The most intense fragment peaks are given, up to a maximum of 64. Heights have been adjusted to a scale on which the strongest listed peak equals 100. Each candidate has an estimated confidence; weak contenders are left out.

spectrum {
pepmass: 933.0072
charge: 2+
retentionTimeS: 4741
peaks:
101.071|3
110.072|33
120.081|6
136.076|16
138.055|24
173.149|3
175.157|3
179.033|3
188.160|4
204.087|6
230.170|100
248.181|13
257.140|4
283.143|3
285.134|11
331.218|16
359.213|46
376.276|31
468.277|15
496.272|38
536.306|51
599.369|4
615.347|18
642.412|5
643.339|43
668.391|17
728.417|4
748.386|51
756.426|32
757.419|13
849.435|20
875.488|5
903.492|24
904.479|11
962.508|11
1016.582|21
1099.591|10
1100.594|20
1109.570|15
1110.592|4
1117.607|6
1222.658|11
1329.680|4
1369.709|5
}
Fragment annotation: 376.276 [y1]; 536.306 [y2]; 748.386 [y4]; 849.435 [y5]; 962.508 [y6]; 1109.570 [y7]; 1222.658 [y8]; 359.213 [b1]; 496.272 [b2]; 643.339 [b3]; 756.426 [b4]; 903.492 [b5]; 1016.582 [b6]; 1117.607 [b7]; 331.218 [a1]; 468.277 [a2]; 615.347 [a3]; 257.140 [internal HF-CO]; 285.134 [internal HF]; 110.072 [immonium H]; 120.081 [immonium F]; 230.170 [whole tag]
Top hit: [TMT6plex]-EHFLFLTPDC[Carbamidomethyl]K[TMT6plex]
Probability: 99%
Error: +2.1 ppm | Explained intensity: 77% | Bonds covered: 9 of 10 | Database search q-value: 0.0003 | Precursor neutral mass: 1864.000 Da

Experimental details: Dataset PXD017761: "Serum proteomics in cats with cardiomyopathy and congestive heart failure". The sample was sourced from Felis catus. The study looks for serum protein biomarkers of feline primary cardiomyopathy with congestive heart failure. Serum from cats with cardiomyopathy and congestive heart failure, cats with asymptomatic cardiomyopathy and healthy cats was compared by TMT-based quantitative proteomics. Each run is a TMT sixplex pool of five samples plus a pooled internal standard. The enzyme used for digestion was trypsin. These spectra were measured on Q Exactive.